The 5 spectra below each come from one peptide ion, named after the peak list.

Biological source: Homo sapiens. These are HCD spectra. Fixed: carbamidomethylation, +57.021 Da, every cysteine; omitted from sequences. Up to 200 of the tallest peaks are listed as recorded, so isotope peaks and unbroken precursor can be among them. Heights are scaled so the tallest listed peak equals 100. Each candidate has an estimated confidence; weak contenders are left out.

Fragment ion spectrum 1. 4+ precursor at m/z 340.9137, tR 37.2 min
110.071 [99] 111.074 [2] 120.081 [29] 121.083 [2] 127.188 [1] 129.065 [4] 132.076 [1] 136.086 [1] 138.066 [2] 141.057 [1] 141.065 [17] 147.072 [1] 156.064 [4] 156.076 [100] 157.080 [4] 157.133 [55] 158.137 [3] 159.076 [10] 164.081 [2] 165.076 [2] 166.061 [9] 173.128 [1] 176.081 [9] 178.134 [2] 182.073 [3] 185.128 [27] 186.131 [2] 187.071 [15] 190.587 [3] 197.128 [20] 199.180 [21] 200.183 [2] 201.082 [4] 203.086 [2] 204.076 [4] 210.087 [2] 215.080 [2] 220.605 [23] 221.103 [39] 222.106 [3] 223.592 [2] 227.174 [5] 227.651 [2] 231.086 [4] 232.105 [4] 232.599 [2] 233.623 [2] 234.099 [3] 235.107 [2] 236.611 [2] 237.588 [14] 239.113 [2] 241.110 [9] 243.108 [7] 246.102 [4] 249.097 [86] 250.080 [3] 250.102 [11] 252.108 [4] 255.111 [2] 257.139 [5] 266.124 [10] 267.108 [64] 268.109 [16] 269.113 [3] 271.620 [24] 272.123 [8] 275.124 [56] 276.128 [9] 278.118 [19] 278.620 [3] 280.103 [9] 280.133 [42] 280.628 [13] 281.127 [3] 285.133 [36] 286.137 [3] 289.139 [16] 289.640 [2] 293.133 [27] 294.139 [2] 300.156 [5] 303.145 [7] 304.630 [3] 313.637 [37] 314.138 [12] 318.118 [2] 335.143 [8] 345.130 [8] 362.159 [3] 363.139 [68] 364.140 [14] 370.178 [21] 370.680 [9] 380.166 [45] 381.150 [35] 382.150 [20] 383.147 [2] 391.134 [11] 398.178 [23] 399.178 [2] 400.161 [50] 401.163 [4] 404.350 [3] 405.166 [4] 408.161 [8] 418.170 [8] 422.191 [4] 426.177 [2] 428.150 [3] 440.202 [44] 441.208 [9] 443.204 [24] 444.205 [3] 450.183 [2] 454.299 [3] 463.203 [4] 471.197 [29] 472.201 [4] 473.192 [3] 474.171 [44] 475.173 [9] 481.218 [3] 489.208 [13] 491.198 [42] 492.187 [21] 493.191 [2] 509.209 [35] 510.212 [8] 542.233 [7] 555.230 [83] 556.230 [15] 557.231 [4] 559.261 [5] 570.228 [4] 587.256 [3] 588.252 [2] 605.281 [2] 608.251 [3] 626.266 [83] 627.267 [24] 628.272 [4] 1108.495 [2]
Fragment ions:
156.076 y1
110.071 H immonium
249.097 b2-H2O
555.230 y4
626.266 y5
363.139 b3-H2O
267.108 b2
275.124 y2-H2O
157.133 internal LA-CO
400.161 internal DFH
380.166 internal HNQ
440.202 y3
491.198 b4-H2O
313.637 y5²⁺
285.133 internal FH
381.150 b3
509.209 b4
471.197 internal ADFH
120.081 F immonium
185.128 internal LA
293.133 y2
627.267 y5 M+1
220.605 y3²⁺
492.187 b4-NH3
370.178 y6²⁺
199.180 internal LL-CO
382.150 b3 M+1
278.118 y4²⁺
268.109 b2 M+1
556.230 y4 M+1
187.071 internal AD
364.140 b3-H2O M+1
314.138 y5²⁺ M+1
250.102 b2-H2O M+1
159.076 internal AD-CO
276.128 y2-H2O M+1
441.208 y3 M+1
370.680 y6²⁺ M+1
510.212 b4 M+1
243.108 internal NQ
300.156 internal LAD
257.139 internal FH-CO
227.174 internal LL
401.163 internal DFH M+1
246.102 b4-H2O²⁺
628.272 y5 M+2
557.231 y4 M+2
472.201 internal ADFH M+1
252.108 internal HN
157.080 y1 M+1
422.191 y3-H2O
278.620 y4²⁺ M+1
608.251 y5-H2O
182.073 b3-H2O²⁺
158.137 internal LA-CO M+1
304.630 y5-H2O²⁺
269.113 b2 M+2
286.137 internal FH M+1
186.131 internal LA M+1
493.191 b4-NH3 M+1
294.139 y2 M+1
111.074 H immonium M+1
138.066 y1-H2O
239.113 a2
200.183 internal LL-CO M+1
121.083 F immonium M+1
255.111 b4²⁺
147.072 y2²⁺
Candidate peptides:
1) EHNQLLADFHH (high, 99%)
Modifications: none; Explained intensity: 74%; Bond coverage: 9 of 10

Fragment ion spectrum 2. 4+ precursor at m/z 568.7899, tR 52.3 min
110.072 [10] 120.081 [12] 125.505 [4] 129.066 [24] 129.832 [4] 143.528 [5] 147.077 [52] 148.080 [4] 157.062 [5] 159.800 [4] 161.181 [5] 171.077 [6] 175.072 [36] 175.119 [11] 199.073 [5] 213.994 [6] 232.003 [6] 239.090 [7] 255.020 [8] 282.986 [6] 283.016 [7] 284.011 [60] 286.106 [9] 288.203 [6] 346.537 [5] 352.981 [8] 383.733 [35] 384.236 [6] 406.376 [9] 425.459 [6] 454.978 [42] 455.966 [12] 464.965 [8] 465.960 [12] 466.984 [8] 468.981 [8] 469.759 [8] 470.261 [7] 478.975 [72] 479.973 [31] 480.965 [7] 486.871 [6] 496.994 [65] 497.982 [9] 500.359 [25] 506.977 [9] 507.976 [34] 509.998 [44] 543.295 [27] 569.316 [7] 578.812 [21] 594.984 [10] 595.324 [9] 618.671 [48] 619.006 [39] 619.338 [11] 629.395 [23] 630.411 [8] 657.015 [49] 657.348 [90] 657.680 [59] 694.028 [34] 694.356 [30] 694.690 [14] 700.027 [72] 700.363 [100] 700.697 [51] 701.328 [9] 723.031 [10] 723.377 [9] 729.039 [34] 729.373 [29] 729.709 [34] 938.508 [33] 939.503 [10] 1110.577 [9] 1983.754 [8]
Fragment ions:
700.363 y18³⁺ M+1
657.348 y17³⁺ M+1
700.027 y18³⁺
657.680 y17³⁺ M+2
147.077 a2
700.697 y18³⁺ M+2
657.015 y17³⁺
618.671 y16³⁺
619.006 y16³⁺ M+1
175.072 b2
383.733 y6²⁺
729.039 y19³⁺
729.709 y19³⁺ M+2
938.508 y8
729.373 y19³⁺ M+1
543.295 y9²⁺
500.359 y4
629.395 y5
578.812 y10²⁺
120.081 F immonium
175.119 y1
619.338 y16³⁺ M+2
110.072 H immonium
594.984 y15³⁺
595.324 y15³⁺ M+1
286.106 b3-H2O
469.759 y8²⁺
470.261 y8²⁺ M+1
384.236 y6²⁺ M+1
288.203 y2
157.062 b2-H2O
148.080 a2 M+1
Candidate peptides:
1) SSEDALDRELAFGDHELVIR (high, 99%)
Modifications: none; Explained intensity: 58%; Bond coverage: 13 of 19

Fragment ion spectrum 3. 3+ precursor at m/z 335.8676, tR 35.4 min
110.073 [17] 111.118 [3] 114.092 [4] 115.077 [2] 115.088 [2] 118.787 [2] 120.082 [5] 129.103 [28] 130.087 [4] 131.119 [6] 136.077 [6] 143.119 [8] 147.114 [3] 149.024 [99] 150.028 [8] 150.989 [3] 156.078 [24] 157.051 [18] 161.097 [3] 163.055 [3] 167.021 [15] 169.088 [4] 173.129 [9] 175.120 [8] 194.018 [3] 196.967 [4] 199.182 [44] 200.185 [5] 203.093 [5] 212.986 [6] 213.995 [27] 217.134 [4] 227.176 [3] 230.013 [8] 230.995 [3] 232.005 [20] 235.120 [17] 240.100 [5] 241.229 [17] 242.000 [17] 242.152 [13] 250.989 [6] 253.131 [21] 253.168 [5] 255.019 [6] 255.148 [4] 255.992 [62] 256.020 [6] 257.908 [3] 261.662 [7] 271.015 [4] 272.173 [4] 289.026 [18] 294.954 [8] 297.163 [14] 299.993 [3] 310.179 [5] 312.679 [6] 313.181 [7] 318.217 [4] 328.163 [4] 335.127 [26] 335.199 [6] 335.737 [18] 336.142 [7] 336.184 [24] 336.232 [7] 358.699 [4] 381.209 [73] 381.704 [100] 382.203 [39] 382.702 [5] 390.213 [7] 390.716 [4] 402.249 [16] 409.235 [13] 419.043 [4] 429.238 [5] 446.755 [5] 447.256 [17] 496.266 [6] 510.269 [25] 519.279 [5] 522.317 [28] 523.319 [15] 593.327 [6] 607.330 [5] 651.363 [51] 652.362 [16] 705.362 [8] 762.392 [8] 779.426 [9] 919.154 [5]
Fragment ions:
381.704 y6-NH3²⁺
381.209 y6-H2O²⁺
651.363 y5
199.182 a2
382.203 y6-NH3²⁺ M+1
522.317 y4
156.078 y1
253.131 y2
235.120 y2-H2O
110.073 H immonium
652.362 y5 M+1
523.319 y4 M+1
409.235 y3
779.426 y6
762.392 y6-NH3
390.213 y6²⁺
261.662 y4²⁺
200.185 a2 M+1
382.702 y6-NH3²⁺ M+2
446.755 y7²⁺
390.716 y6²⁺ M+1
227.176 b2
Candidate peptides:
1) LIQELRPH (high, 99%)
Modifications: none; Explained intensity: 41%; Bond coverage: 7 of 7

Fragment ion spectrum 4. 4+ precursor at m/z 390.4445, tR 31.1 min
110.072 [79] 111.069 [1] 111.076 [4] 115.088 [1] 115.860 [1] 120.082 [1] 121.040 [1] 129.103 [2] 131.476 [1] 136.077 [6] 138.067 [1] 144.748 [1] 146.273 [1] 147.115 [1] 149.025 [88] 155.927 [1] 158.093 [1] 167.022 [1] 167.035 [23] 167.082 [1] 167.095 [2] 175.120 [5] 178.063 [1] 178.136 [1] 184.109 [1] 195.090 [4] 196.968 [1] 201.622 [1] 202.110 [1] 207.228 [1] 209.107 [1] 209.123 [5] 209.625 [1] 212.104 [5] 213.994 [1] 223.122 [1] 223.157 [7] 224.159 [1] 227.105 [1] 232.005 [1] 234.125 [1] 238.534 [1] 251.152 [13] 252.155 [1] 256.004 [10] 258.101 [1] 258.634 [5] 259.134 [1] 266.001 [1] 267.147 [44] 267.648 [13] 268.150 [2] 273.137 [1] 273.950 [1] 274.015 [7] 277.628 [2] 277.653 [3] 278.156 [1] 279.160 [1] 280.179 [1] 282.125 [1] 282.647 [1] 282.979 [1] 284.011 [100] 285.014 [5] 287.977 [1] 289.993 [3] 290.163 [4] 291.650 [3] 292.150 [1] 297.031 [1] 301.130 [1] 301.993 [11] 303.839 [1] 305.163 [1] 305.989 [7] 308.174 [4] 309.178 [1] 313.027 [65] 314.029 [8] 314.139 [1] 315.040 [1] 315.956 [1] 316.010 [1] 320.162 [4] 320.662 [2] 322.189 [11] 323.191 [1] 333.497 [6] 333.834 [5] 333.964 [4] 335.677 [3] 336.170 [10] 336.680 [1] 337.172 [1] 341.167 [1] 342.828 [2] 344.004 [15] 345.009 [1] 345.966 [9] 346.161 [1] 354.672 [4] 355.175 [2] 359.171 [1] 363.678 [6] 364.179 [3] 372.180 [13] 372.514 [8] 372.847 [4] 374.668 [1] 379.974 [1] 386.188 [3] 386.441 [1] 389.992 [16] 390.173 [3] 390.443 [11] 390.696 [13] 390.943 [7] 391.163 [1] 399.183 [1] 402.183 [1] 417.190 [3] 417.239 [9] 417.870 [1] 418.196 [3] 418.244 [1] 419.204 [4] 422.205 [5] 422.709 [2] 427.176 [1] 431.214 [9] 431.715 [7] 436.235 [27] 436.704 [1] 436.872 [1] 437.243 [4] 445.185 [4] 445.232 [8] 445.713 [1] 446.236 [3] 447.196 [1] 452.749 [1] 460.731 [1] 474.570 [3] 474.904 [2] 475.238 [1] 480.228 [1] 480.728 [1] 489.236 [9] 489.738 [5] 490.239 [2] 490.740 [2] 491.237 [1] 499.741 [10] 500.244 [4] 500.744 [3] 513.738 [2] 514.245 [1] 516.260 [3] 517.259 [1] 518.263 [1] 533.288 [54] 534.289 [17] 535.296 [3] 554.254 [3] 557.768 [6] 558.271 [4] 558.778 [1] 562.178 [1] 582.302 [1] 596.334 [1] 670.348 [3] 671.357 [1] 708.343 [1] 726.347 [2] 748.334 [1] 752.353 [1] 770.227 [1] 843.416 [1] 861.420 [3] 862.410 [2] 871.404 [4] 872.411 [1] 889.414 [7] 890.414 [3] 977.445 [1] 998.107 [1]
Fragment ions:
110.072 H immonium
533.288 y4
267.147 y4²⁺
436.235 y3
534.289 y4 M+1
390.696 prec⁴⁺ M+1
372.180 y9³⁺
267.648 y4²⁺ M+1
251.152 b2
390.443 prec⁴⁺
322.189 y2
417.239 a4
489.236 y8²⁺
445.232 b4
372.514 y9³⁺ M+1
390.943 prec⁴⁺ M+2
223.157 a2
889.414 b8
363.678 b7²⁺
557.768 y9²⁺
136.077 Y immonium
489.738 y8²⁺ M+1
175.120 y1
258.634 y4-NH3²⁺
212.104 internal PN
419.204 y3-NH3
354.672 b7-H2O²⁺
195.090 internal GH
558.271 y9²⁺ M+1
871.404 b8-H2O
445.185 internal HGSY
308.174 b3
320.162 b6²⁺
290.163 b3-H2O
372.847 y9³⁺ M+2
111.076 H immonium M+1
364.179 b7²⁺ M+1
516.260 y4-NH3
670.348 y5
386.188 prec-NH3⁴⁺
890.414 b8 M+1
446.236 b4 M+1
291.650 b5²⁺
861.420 a8
335.677 y5²⁺
474.570 y12³⁺
535.296 y4 M+2
513.738 b9²⁺
355.175 b7-H2O²⁺ M+1
726.347 b7
342.828 b9³⁺
268.150 y4²⁺ M+2
320.662 b6²⁺ M+1
490.740 y8²⁺ M+3
167.095 internal GH-CO
490.239 y8²⁺ M+2
474.904 y12³⁺ M+1
480.228 y8-H2O²⁺
417.870 y10³⁺
323.191 y2 M+1
475.238 y12³⁺ M+2
517.259 y4-NH3 M+1
273.137 internal YH-CO
305.163 y2-NH3
292.150 b5²⁺ M+1
259.134 y4-NH3²⁺ M+1
514.245 b9²⁺ M+1
872.411 b8-H2O M+1
359.171 internal PNF
671.357 y5 M+1
252.155 b2 M+1
708.343 b7-H2O
460.731 y7²⁺
436.872 y11³⁺
386.441 prec-NH3⁴⁺ M+1
184.109 internal PN-CO
301.130 internal YH
418.244 a4 M+1
280.179 a3
480.728 y8-H2O²⁺ M+1
518.263 y4-NH3 M+2
158.093 y1-NH3
282.647 b5-H2O²⁺
309.178 b3 M+1
120.082 F immonium
223.122 b4²⁺
224.159 a2 M+1
Candidate peptides:
1) HLGHHGSYHPNFR (high, 99%)
Modifications: none; Explained intensity: 50%; Bond coverage: 12 of 12

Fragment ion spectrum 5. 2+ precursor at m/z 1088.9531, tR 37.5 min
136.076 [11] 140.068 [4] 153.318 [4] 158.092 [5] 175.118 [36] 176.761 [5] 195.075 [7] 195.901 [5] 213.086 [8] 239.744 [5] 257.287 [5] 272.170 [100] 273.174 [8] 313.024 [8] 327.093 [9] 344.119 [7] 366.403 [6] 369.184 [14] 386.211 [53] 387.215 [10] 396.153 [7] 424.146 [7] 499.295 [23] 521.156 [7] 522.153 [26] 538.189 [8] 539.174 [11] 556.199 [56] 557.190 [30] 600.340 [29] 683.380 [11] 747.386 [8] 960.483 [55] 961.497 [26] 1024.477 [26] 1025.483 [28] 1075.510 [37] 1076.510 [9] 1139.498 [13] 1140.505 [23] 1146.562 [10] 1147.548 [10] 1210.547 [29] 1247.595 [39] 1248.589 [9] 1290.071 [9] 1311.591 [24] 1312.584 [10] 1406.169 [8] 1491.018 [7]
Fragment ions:
272.170 y2
556.199 b5-H2O
960.483 y9-CH4SO
386.211 y3
1247.595 y12-CH4SO
1075.510 y10-CH4SO
175.118 y1
1210.547 y11
600.340 y5
1025.483 y9 M+1
1024.477 y9
1311.591 y12
499.295 y4
369.184 y3-NH3
1139.498 y10
683.380 y6-CH4SO
136.076 Y immonium
387.215 y3 M+1
1312.584 y12 M+1
1076.510 y10-CH4SO M+1
1248.589 y12-CH4SO M+1
747.386 y6
273.174 y2 M+1
213.086 b2-H2O
344.119 internal NND
158.092 y1-NH3
Candidate peptides:
1) ETNNDYETADGGYM(ox)TLNPR (high, 99%)
Modifications: oxidation on M14; Explained intensity: 73%; Bond coverage: 10 of 18